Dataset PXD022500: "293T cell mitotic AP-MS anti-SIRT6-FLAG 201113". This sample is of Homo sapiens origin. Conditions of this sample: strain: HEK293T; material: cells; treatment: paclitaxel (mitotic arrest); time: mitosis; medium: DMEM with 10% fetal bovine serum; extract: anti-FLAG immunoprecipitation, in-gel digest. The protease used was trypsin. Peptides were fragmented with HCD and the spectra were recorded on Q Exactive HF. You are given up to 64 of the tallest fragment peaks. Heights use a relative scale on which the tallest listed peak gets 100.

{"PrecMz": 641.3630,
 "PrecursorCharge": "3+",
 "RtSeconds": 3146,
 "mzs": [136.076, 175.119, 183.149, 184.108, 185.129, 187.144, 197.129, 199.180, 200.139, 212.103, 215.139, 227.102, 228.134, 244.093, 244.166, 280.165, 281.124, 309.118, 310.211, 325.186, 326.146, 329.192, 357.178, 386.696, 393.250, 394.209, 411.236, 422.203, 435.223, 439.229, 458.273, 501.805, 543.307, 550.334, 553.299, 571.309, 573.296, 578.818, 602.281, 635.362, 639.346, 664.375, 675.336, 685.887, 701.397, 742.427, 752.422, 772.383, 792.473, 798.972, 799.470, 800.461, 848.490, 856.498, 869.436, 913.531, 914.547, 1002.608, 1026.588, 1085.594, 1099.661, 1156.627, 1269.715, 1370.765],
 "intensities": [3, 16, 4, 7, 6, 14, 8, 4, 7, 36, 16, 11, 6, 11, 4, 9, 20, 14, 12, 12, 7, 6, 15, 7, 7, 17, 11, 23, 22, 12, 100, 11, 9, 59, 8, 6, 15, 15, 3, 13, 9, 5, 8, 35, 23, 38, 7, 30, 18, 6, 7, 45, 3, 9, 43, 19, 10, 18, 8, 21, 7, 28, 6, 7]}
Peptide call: GGPNIITLAD(+57.02)IVKDPVSR (prob. 75%)
Peak identities: {"y4": 458.273, "y7": 800.461, "y13(2+)": 742.427, "b3": 212.103, "y12(2+)": 685.887, "y10": 1156.627, "b5-17": 422.203, "y6": 701.397, "y9": 1085.594, "y1": 175.119, "int(IT)": 215.139, "y5": 573.296, "y10(2+)": 578.818, "int(LAD(+57.02))": 357.178, "b4-17": 309.118, "int(IT-28)": 187.144, "y11(2+)": 635.362, "b5": 439.229, "int(PNI)": 325.186, "int(AD(+57.02))": 244.093, "a5": 411.236, "y9(2+)": 543.307, "int(PV)": 197.129, "y14(2+)+i": 799.470, "b4": 326.146, "y12": 1370.765, "int(NI-28)": 200.139, "a3": 184.108, "y11": 1269.715, "int(LA)": 185.129, "int(NI)": 228.134, "y14(2+)": 798.972}